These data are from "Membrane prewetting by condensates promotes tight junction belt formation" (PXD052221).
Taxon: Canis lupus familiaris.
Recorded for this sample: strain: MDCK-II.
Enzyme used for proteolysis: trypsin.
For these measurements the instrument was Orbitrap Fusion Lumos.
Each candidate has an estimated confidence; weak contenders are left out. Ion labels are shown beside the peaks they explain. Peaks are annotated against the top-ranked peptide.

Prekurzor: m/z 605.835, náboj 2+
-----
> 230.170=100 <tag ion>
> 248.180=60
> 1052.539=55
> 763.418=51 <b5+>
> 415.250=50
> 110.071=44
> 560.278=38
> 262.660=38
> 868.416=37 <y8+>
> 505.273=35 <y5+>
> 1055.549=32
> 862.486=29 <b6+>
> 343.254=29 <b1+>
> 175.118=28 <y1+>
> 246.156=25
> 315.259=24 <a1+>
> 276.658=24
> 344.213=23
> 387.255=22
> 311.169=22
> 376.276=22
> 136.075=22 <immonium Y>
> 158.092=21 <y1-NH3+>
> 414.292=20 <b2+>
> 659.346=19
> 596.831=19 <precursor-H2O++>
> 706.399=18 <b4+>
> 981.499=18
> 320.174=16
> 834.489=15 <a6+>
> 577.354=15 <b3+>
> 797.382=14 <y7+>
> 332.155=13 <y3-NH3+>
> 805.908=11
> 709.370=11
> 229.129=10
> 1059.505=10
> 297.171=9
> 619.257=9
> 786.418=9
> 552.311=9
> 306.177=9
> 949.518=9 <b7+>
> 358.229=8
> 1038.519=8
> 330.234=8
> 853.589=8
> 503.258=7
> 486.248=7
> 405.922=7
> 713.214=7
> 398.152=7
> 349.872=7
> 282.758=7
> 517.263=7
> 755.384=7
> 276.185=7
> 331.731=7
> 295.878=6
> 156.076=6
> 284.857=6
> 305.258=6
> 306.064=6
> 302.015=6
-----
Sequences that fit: {"[TMT6plex]-LAYEGVSSR": "very high, 99%"}
Modified residues: a TMT 6/10/11-plex tag on the N-terminus | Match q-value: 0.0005 | Residues whose order the peaks leave open: none